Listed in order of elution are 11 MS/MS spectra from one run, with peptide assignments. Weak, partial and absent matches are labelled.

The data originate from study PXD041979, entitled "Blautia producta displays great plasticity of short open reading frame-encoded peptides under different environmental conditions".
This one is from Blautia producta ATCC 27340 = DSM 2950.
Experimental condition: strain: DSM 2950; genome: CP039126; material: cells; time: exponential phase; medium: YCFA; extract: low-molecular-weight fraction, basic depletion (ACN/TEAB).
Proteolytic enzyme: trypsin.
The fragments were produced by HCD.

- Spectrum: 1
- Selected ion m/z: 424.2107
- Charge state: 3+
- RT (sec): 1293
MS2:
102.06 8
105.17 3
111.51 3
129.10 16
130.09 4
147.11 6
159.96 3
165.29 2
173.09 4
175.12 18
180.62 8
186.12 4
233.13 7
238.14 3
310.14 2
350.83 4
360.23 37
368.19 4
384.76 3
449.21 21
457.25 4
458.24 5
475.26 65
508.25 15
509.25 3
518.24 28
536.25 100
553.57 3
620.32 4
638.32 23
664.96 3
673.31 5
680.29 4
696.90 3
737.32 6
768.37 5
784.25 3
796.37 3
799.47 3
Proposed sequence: RYESPYN[+0.9840]GKR
How sure: very strong, 99%
PTMs: deamidation on N7; Precursor mass error: +0.1 ppm; Explained intensity: 78%; Bond coverage: 6 of 9
Ions assigned: 102.06 is imm(E), 175.12 is y1, 180.62 is y3^2, 186.12 is int. GK, 238.14 is y4^2, 360.23 is y3, 368.19 is y6^2, 449.21 is b3, 457.25 is y4-H2O, 458.24 is y4-NH3, 475.26 is y4, 508.25 is a4, 518.24 is b4-H2O, 536.25 is b4, 638.32 is y5, 796.37 is b6

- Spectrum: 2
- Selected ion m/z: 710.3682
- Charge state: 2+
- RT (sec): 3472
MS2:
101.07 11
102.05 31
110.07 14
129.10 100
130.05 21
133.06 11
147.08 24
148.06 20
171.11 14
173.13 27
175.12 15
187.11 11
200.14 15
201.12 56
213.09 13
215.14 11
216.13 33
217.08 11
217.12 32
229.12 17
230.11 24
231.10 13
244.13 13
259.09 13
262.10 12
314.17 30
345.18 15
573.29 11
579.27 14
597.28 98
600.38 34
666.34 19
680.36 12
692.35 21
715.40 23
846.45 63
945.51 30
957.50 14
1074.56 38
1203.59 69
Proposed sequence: SKEEVMDAIIQR via the M+1 peak
How sure: very strong, 99%
PTMs: none; Explained intensity: 37%; Bond coverage: 8 of 11
Ions assigned: 101.07 is imm(Q), 102.05 is imm(E), 175.12 is y1, 216.13 is b2, 345.18 is b3, 573.29 is b5, 600.38 is y5, 666.34 is y11^2, 715.40 is y6, 846.45 is y7, 945.51 is y8, 1074.56 is y9, 1203.59 is y10

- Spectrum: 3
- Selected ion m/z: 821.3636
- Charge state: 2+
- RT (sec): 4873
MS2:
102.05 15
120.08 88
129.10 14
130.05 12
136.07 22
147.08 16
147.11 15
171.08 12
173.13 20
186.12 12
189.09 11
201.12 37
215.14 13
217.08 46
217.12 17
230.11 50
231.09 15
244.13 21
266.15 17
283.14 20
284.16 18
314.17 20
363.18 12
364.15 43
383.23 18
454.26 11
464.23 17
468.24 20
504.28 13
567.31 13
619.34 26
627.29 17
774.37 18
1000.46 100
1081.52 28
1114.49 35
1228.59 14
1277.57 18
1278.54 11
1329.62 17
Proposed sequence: TDFYNPEFYTSEK via the M+1 peak
How sure: very strong, 99%
PTMs: none; Explained intensity: 51%; Bond coverage: 9 of 12
Ions assigned: 102.05 is imm(E), 120.08 is imm(F), 129.10 is y1-H2O, 136.07 is imm(Y), 147.11 is y1, 189.09 is a2, 217.08 is b2, 363.18 is y3, 364.15 is b3, 464.23 is y4, 627.29 is y5, 774.37 is y6, 1000.46 is y8, 1114.49 is y9, 1277.57 is y10, 1278.54 is b10

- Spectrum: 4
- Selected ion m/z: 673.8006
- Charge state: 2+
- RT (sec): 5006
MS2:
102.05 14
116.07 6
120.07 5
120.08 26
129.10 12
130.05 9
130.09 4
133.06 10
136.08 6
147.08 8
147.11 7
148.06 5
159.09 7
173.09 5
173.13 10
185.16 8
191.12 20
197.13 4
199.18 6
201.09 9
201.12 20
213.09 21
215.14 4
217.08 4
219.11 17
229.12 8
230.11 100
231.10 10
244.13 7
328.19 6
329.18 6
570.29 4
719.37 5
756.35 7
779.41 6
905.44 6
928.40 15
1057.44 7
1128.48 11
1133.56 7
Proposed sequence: AFAQ[+0.9840]GDADEFFK
How sure: moderate, 80%
Ions assigned: 102.05 is imm(E), 120.08 is imm(F), 129.10 is y1-H2O, 130.09 is y1-NH3, 147.11 is y1, 191.12 is a2, 219.11 is b2, 570.29 is y4, 756.35 is y6, 928.40 is y8, 1057.44 is y9, 1128.48 is y10

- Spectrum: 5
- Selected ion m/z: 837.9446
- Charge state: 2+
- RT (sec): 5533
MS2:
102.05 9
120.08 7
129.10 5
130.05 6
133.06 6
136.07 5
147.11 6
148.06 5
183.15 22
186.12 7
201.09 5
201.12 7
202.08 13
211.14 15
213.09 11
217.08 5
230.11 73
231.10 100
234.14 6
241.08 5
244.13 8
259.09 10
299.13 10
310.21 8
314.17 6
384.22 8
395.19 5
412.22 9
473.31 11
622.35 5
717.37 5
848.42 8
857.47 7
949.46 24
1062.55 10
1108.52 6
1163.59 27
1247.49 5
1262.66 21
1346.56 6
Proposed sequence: SNPIVTITMEDGGVIK via the M+1 peak
How sure: very strong, 99%
PTMs: none; Explained intensity: 35%; Bond coverage: 10 of 15
Ions assigned: 102.05 is imm(E), 129.10 is y1-H2O, 147.11 is y1, 202.08 is b2, 299.13 is b3, 310.21 is int. PIV, 384.22 is a4, 395.19 is b4-NH3, 412.22 is b4, 473.31 is y5, 717.37 is y7, 848.42 is y8, 949.46 is y9, 1062.55 is y10, 1163.59 is y11, 1262.66 is y12

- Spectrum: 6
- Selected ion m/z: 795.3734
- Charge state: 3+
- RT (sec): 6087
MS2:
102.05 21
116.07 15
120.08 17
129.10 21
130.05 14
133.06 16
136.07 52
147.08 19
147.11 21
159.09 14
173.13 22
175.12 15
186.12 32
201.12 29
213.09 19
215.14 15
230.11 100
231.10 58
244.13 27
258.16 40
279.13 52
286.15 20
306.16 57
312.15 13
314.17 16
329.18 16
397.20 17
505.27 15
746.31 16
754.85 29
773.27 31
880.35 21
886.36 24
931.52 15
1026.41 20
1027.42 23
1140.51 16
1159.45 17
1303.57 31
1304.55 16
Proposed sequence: HGGYNEDITGDYEDVVIQVMK via the M+2 peak
How sure: strong, 90%
PTMs: none; Explained intensity: 27%; Bond coverage: 6 of 20
Ions assigned: 102.05 is imm(E), 129.10 is y1-H2O, 136.07 is imm(Y), 147.11 is y1, 314.17 is int. DVV, 505.27 is y4, 773.27 is b7, 886.36 is b8, 931.52 is y8, 1026.41 is b10-H2O, 1027.42 is b10-NH3, 1159.45 is b11

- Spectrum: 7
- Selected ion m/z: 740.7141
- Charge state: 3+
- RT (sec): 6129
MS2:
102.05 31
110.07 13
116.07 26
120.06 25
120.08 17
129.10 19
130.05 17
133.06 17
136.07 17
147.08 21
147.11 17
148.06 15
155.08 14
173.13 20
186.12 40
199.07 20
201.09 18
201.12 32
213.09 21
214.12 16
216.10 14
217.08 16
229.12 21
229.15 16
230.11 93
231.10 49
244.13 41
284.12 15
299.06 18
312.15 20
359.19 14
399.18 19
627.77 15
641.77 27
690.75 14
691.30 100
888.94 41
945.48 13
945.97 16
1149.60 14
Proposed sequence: ESLIDEFHVKEEFADGILK via the M+1 peak
How sure: strong, 90%
PTMs: none; Explained intensity: 24%; Bond coverage: 5 of 18
Ions assigned: 102.05 is a1, 110.07 is imm(H), 120.08 is imm(F), 129.10 is y1-H2O, 147.11 is y1, 199.07 is b2-H2O, 217.08 is b2, 312.15 is b3-H2O, 888.94 is y15^2, 945.48 is y16^2, 945.97 is y16^2 M+1, 1149.60 is y10

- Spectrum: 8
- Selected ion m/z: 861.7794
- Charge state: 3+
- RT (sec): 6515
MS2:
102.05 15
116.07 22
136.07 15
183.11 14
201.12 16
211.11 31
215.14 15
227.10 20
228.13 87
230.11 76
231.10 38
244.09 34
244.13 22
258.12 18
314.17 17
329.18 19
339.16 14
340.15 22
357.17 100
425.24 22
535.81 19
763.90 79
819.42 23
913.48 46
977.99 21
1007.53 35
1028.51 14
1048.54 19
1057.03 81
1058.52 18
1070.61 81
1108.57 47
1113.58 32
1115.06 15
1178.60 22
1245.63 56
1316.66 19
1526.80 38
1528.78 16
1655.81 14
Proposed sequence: LNELGTEGIEPLAHTFPVENVFR via the M+1 peak
How sure: very strong, 99%
PTMs: none; Explained intensity: 66%; Bond coverage: 11 of 22
Ions assigned: 102.05 is imm(E), 211.11 is b2-NH3, 227.10 is int. EP, 228.13 is b2, 231.10 is int. TE, 244.09 is int. NE, 329.18 is a3, 339.16 is b3-H2O, 340.15 is b3-NH3, 357.17 is b3, 763.90 is y13^2, 819.42 is y14-H2O^2, 913.48 is y16^2, 977.99 is y17^2, 1007.53 is y8, 1028.51 is y18^2, 1057.03 is y19^2, 1108.57 is y9, 1113.58 is y20^2, 1245.63 is y10, 1316.66 is y11, 1526.80 is y13

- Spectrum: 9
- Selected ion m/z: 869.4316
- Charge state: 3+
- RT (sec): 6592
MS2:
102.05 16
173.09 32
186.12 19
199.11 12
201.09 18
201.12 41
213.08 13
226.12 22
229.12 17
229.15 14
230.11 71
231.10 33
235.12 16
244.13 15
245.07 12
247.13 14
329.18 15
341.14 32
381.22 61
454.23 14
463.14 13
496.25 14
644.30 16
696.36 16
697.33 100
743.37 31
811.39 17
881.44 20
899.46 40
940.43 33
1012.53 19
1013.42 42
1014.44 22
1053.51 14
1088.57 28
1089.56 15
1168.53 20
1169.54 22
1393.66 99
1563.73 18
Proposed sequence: AEPTMGGSIVVGIPQDIEDSLDPHK via the M+1 peak
How sure: strong, 90%
PTMs: none; Explained intensity: 62%; Bond coverage: 11 of 24
Ions assigned: 102.05 is imm(E), 173.09 is a2, 199.11 is int. PT, 201.09 is b2, 201.12 is int. SI, 213.08 is int. DP, 226.12 is int. PQ, 229.12 is int. DI, 235.12 is int. PH, 245.07 is int. ED, 341.14 is int. PQD, 381.22 is y3, 454.23 is int. IPQD, 496.25 is y4, 696.36 is y6, 697.33 is y12^2, 811.39 is y7, 881.44 is y16^2, 940.43 is y8, 1053.51 is y9, 1168.53 is y10, 1169.54 is y10 M+1, 1393.66 is y12, 1563.73 is y14

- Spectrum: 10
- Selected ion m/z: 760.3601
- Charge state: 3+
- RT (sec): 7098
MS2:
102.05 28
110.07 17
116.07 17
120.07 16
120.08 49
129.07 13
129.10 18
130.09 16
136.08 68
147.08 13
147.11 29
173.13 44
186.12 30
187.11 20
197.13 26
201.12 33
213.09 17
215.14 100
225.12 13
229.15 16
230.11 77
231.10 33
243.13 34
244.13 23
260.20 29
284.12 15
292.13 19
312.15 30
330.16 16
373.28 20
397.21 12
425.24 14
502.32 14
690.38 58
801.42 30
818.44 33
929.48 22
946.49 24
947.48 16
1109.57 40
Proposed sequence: EISLEDSFTM[+15.9949]YQQGMELLK via the M+1 peak
How sure: very strong, 99%
PTMs: oxidation on M10; Explained intensity: 66%; Bond coverage: 9 of 18
Ions assigned: 102.05 is a1, 120.08 is imm(F), 129.10 is y1-H2O, 130.09 is y1-NH3, 136.08 is imm(Y), 147.11 is y1, 173.13 is int. IS-CO, 201.12 is int. IS, 215.14 is a2, 225.12 is b2-H2O, 243.13 is b2, 260.20 is y2, 292.13 is int. YQ, 312.15 is b3-H2O, 330.16 is b3, 373.28 is y3, 425.24 is b4-H2O, 502.32 is y4, 690.38 is y6, 801.42 is y7-NH3, 818.44 is y7, 929.48 is y8-NH3, 1109.57 is y9

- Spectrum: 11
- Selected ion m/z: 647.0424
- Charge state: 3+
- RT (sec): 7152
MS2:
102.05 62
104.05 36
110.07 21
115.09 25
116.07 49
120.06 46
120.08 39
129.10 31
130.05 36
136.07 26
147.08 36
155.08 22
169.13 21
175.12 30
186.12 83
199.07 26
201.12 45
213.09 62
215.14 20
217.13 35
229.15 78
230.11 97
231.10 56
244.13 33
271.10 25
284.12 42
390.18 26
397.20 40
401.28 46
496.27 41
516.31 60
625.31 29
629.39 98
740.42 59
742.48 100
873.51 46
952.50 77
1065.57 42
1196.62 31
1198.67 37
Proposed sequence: KIQAEVAPDLMLLDLLR via the M+1 peak
How sure: very strong, 99%
PTMs: none; Explained intensity: 42%; Bond coverage: 8 of 16
Ions assigned: 102.05 is imm(E), 104.05 is imm(M), 175.12 is y1, 284.12 is int. APD, 397.20 is int. EVAP, 401.28 is y3, 516.31 is y4, 629.39 is y5, 740.42 is b7, 742.48 is y6, 873.51 is y7, 952.50 is b9, 1196.62 is b11, 1198.67 is y10